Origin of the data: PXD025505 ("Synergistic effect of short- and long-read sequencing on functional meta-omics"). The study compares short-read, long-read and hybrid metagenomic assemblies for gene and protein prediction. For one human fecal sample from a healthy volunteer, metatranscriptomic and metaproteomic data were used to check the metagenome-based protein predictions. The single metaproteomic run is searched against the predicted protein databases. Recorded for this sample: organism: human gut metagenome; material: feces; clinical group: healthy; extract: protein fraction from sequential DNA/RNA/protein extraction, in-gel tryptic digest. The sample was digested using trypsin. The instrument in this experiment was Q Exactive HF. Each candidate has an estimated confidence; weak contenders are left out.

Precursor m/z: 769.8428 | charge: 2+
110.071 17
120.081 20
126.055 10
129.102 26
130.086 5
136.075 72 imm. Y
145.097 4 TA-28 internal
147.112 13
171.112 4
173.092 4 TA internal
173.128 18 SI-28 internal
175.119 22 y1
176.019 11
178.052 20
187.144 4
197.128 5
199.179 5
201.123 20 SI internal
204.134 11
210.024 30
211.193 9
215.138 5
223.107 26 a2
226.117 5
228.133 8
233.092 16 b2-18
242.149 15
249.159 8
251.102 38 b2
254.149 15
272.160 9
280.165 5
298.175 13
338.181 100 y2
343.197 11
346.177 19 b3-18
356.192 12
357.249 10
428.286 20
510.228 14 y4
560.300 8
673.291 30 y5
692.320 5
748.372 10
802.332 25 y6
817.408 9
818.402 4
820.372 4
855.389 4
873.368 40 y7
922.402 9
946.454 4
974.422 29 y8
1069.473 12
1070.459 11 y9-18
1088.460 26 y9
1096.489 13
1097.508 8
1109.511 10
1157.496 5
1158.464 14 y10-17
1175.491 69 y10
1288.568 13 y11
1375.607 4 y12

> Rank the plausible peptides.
{"YSISNTAEYGDYR": "99%"}